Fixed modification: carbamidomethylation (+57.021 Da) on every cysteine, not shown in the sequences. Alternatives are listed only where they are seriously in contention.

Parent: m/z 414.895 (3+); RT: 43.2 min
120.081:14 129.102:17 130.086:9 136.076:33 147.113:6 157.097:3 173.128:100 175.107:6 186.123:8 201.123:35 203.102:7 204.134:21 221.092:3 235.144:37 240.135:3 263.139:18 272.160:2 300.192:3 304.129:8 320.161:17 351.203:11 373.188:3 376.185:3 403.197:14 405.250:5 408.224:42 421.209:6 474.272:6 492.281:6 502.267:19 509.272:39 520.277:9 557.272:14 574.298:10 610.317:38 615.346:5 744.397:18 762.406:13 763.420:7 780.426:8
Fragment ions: 147.113: y1+, 204.134: y2+, 351.203: y3+, 408.224: y4+, 509.272: y5+, 610.317: y6+, 780.426: y8+, 201.123: b2+, 300.192: b3+, 520.277: b5+, 129.102: y1-H2O+, 130.086: y1-NH3+, 186.123: y2-H2O+, 502.267: b5-H2O+, 615.346: b6-H2O+, 173.128: a2+, 492.281: a5+, 175.107: internal TT-CO, 203.102: internal TT, 221.092: internal YG, 235.144: internal VY-CO, 263.139: internal VY, 272.160: internal GIT, 320.161: internal VYG, 120.081: imm F, 136.076: imm Y
ID: TVVYGITTGFGK [0.99]
PTMs: none
Chemical formula: C58H91N13O17
Monoisotopic mass: 1241.6656 Da
Explained intensity: 82%
Source protein: Histidine ammonia-lyase (HAL, P42357)
Position in protein: 161-172
Observed mass: 1241.663 Da

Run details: The sample was taken from Homo sapiens. Proteolytic enzyme: trypsin. Fragmentation method: HCD.